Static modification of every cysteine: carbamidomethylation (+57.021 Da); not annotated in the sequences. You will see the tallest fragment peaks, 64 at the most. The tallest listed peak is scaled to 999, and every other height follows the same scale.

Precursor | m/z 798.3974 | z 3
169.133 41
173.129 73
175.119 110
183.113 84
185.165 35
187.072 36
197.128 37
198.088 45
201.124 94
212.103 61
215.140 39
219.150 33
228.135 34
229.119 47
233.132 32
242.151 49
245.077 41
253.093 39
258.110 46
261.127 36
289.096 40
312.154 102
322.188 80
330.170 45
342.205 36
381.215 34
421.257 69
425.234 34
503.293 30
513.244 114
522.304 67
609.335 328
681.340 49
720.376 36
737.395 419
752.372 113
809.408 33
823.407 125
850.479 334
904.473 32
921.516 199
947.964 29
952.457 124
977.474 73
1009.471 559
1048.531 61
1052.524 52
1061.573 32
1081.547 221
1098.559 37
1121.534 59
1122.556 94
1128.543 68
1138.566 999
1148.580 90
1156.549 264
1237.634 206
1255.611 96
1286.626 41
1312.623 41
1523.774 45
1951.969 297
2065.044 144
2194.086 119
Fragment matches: y1 175.12; y2 322.19; y3 421.26; y4 522.30; y5 609.34; y6 737.40; y7 850.48; y8 921.52; y9 1081.55; y10 1138.57; y11 1237.63; b4 513.24; b6 681.34; b7 752.37; b8 823.41; b9 952.46; b10 1009.47; b11 1156.55; b12 1255.61; b13 1312.62; y6-NH3 720.38; y10-NH3 1121.53; a11 1128.54; int(TV-CO) 173.13; int(TV-H2O) 183.11; int(EG) 187.07; int(TV) 201.12; int(LQ) 242.15; int(HD) 253.09; int(AEG) 258.11; int(GCA) 289.10
Top candidate: FLHDPAAAEGFVGCALQSTVFR
Reliability: very high
Molecular formula: C108H161N29O31S | Calculated mass: 2392.1634 Da | Matched intensity: 73% | Bond coverage: 17 of 21 | Source protein: Methanethiol oxidase (selenbp1, Q6PHD9) | Location: 256-277

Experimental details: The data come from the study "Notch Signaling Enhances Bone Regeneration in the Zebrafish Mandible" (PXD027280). The specimen is from Danio rerio. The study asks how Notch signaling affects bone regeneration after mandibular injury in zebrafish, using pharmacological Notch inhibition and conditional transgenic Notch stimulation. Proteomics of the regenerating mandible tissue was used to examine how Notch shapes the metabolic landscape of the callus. Sample details: material: regenerating mandible tissue. Proteolysis was carried out with trypsin. The spectra were recorded on Q Exactive HF. Multiply charged fragments may be listed at their singly charged m/z, since the data were charge-deconvoluted.